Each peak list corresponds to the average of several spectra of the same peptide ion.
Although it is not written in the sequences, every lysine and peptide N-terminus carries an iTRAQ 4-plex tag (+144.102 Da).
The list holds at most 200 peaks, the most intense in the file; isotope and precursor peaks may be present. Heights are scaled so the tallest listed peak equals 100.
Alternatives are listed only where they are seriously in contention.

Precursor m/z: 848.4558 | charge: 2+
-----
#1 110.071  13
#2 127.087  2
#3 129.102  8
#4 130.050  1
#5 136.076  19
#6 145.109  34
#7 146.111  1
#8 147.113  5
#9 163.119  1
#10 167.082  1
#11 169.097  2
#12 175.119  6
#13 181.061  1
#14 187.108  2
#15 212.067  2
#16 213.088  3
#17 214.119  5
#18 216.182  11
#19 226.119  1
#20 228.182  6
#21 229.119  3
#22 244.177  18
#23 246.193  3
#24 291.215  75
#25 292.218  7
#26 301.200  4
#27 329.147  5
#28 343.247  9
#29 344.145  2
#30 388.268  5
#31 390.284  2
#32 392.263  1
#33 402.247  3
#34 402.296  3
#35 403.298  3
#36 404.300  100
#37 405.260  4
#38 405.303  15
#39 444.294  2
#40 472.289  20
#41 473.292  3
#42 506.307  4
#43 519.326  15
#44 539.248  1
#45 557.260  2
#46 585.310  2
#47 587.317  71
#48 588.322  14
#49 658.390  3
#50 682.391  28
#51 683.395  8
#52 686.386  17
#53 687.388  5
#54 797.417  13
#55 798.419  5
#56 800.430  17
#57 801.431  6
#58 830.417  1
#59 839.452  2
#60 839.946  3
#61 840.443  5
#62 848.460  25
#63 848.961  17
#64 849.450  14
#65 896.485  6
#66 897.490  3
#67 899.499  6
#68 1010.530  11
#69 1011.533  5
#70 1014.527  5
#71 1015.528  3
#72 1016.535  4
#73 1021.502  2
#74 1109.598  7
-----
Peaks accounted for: y1 291.215, y2 404.300, y3 519.326, y4 682.391, y5 797.417, y6 896.485, y7 1010.530, y8 1109.598, b1 244.177, b2 343.247, b3 472.289, b4 587.317, b5 686.386, b6 800.430, b7 899.499, b8 1014.527, a1 216.182, a3 444.294, a5 658.390, precursor-H2O++ 839.452, precursor-NH3++ 839.946, precursor++ 848.460, int VN 214.119, int VE 229.119, int DVN 329.147, int VED 344.145, Imm-Y 136.076, tag ion 145.109, tag ion iso1 146.111, y1 iso1 292.218, y2 iso1 405.303, b3 iso1 473.292, b4 iso1 588.322, y4 iso1 683.395, b5 iso1 687.388, y5 iso1 798.419, b6 iso1 801.431, precursor-NH3++ iso1 840.443, precursor++ iso1 848.961, precursor++ iso2 849.450, y6 iso1 897.490, y7 iso1 1011.533, b8 iso1 1015.528
Peptide candidates:
#1 VVEDVNVDYDIK | 0.99
PTMs: only the fixed ones
Matched intensity: 87%

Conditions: The sample was taken from Plasmodium falciparum. Fragmentation = HCD.